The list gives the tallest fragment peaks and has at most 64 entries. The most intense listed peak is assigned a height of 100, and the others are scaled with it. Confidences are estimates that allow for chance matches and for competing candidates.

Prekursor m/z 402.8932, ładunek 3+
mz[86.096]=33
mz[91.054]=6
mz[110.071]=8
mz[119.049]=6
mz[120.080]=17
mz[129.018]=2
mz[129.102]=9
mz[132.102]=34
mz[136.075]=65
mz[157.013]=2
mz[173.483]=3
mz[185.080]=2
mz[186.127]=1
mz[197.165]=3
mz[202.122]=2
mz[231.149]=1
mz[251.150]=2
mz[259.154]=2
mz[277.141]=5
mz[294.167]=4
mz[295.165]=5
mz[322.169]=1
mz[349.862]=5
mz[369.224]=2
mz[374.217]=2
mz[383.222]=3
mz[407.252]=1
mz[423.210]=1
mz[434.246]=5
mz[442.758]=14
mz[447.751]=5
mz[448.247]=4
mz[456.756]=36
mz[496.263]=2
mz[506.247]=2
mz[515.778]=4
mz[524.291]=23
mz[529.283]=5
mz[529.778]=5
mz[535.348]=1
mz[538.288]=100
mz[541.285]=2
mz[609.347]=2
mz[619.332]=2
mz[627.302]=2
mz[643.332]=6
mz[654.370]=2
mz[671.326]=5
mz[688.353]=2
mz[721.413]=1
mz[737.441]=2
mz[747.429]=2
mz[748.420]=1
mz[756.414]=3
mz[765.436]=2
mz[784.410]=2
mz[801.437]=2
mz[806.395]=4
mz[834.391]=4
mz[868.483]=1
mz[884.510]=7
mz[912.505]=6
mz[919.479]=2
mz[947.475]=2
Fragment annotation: 132.102 y1+, 295.165 y2+, 535.348 b4+, 765.436 b6+, 383.222 b6++, 912.505 b7+, 456.756 b7++, 538.288 b8++, 947.475 y7-H2O+, 747.429 b6-H2O+, 374.217 b6-H2O++, 447.751 b7-H2O++, 448.247 b7-NH3++, 529.283 b8-H2O++, 529.778 b8-NH3++, 737.441 a6+, 884.510 a7+, 251.150 int. LH, 294.167 int. HR, 407.252 int. LHR, 423.210 int. HRE, 86.096 imm. L/I, 110.071 imm. H, 120.080 imm. F, 136.075 imm. Y
Assignment: KLHRETFYL (prob. 0.98)
Modifications: none | Calculated monoisotopic mass: 1205.6557 Da | Intensity explained: 71% | Cleavages seen: 4 of 8 | From protein: G1/S-specific cyclin-E1 (CCNE1, P24864) | Position in protein: 160-168 | Organism: Homo sapiens | Order not shown by the fragments: K1-R4, E5-T6

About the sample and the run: Taxon: Homo sapiens. Conditions of this sample: run type: fraction series; strain: SK-N-MC expressing HLA-A*02:01; material: cells; health: Ewing sarcoma; treatment: interferon gamma; dose: 100 IU/mL; time: 24 h; extract: HLA class I peptides (bb7.2 immunoprecipitation); fraction: 3. The peptides were not produced by a protease digestion step. Peptides were fragmented with HCD and the spectra were recorded on Orbitrap Fusion.